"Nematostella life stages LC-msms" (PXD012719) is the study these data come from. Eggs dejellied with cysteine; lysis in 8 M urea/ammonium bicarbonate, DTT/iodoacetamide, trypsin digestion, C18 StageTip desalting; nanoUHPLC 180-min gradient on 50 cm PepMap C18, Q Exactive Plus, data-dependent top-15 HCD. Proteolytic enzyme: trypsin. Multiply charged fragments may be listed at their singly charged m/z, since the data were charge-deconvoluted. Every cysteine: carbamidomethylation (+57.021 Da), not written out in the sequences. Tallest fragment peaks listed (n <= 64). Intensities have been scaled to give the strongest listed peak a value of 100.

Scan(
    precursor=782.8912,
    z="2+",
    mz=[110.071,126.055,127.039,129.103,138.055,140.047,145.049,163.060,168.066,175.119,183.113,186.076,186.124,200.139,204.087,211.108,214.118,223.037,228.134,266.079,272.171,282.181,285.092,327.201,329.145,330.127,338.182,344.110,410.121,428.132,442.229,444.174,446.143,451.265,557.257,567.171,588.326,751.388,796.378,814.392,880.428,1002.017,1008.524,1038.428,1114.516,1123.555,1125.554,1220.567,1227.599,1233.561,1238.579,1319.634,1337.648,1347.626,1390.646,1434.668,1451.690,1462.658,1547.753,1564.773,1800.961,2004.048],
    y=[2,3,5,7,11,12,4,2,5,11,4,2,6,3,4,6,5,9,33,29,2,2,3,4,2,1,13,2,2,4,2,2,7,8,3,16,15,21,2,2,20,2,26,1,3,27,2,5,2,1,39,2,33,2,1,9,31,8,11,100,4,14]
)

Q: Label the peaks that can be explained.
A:
y1 +R: 175.119
y2 +Y: 338.182
y3 +I: 451.265
y4 +H: 588.326
y5 +Y: 751.388
y6 +E: 880.428
y7 +K: 1008.524
y8 +D: 1123.555
y9 +D: 1238.579
y10 +V: 1337.648
y11 +N: 1451.690
b2 +IN: 228.134
b3 +V: 327.201
b4 +D: 442.229
b5 +D: 557.257
b7 +KE: 814.392
b9 +YH: 1114.516
b10 +I: 1227.599
y9-18: 1220.567
y10-18: 1319.634
y11-17: 1434.668
b2-17: 211.108
b7-18: 796.378
a2: 200.139
parent: 1564.773
int. NV-28: 186.124
int. NV: 214.118
int. NVD: 329.145
int. VDD: 330.127
int. NVDD: 444.174
H immonium: 110.071

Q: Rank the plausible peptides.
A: INVDDKEYHIYR
Probability: 0.99

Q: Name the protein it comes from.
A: 10 kDa heat shock protein, mitochondrial (NEMVEDRAFT_v1g178050, A7RHS8), residues 80 to 91.